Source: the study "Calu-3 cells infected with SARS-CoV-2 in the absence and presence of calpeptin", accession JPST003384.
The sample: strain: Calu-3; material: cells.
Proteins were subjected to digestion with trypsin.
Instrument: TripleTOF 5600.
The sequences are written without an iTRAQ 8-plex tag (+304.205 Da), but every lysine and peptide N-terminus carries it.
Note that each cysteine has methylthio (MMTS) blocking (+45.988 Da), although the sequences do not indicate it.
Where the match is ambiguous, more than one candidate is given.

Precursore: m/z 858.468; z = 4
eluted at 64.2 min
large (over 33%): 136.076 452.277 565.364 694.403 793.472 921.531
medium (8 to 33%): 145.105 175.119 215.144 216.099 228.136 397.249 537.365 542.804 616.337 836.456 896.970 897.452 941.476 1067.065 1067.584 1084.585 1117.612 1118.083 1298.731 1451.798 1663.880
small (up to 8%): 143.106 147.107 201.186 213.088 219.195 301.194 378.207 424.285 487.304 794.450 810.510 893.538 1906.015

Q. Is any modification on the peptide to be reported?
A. The answer is no.

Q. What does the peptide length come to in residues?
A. 28 residues in total.

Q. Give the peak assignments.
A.
| m/z | ion |
|---|---|
| 175.119 | y(1) |
| 487.304 | y(4) |
| 616.337 | y(5) |
| 1451.798 | y(13) |
| 1663.880 | y(15) |
| 896.970 | y(16)++ |
| 1906.015 | y(17) |
| 1067.065 | y(20)++ |
| 1117.612 | y(21)++ |
| 452.277 | b(1) |
| 565.364 | b(2) |
| 694.403 | b(3) |
| 793.472 | b(4) |
| 921.531 | b(5) |
| 1084.585 | b(6) |
| 1298.731 | b(8) |
| 1067.584 | b(6)-NH3 |
| 424.285 | a(1) |
| 537.365 | a(2) |
| 893.538 | a(5) |
| 213.088 | PD internal |
| 216.099 | TGG internal |
| 228.136 | VQ internal |
| 136.076 | Imm-Y |

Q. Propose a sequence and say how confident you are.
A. FLEVQYLTGGLIEPDTPGRVPLDEALQR, 0.99

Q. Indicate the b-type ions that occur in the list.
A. b1, b2, b3, b4, b5, b6 and b8.

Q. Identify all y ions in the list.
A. y1, y4, y5, y13, y15, y16, y17, y20 and y21.

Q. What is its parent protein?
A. Plectin (PLEC, Q15149), residues 4524 to 4551.